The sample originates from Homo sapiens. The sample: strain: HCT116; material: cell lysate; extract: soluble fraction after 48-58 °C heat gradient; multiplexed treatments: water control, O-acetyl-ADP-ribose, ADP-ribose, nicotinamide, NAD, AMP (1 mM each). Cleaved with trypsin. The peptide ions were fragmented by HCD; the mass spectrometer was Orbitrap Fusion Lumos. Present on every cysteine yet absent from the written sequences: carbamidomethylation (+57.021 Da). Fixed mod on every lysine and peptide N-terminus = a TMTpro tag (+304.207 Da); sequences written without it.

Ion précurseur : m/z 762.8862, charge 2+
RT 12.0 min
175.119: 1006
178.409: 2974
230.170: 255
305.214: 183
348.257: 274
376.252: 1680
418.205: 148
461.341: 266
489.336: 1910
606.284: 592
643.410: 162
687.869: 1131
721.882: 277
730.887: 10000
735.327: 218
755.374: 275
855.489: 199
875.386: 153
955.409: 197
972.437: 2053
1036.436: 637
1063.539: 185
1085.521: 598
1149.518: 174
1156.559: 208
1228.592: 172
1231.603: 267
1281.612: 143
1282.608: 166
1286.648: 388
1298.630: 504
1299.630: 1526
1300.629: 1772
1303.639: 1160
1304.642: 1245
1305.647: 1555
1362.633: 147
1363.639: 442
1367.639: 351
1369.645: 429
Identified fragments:
| m/z | ion |
|---|---|
| 175.119 | y1 +R |
| 418.205 | y3 +QD |
| 606.284 | y5 +ST |
| 735.327 | y6 +E |
| 1036.436 | y9 +PGM[Oxidation] |
| 1149.518 | y10 +L |
| 376.252 | b1 +A |
| 489.336 | b2 +L |
| 643.410 | b4 +PG |
| 875.386 | y8-CH4SO |
| 972.437 | y9-CH4SO |
| 1085.521 | y10-CH4SO |
| 855.489 | b6-CH4SO |
| 1286.648 | b10-CH4SO |
| 348.257 | a1 |
| 461.341 | a2 |
| 730.887 | parent-CH4SO++ |
| 305.214 | tag ion |
Peptide: ALPGM[Oxidation]ESTQDR, confident
Molecular formula: C56[13C]7H106N16[15N]2O23S; Precursor error: +0.3 ppm; Matched intensity: 57%; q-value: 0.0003; Protein: Ras-related protein Rab-6A (RAB6A, P20340); Position in protein: 173-183; Organism: Homo sapiens; Measured neutral mass: 1523.758 Da; Order taken from the database: P3-G4, S7-T8, Q9-D10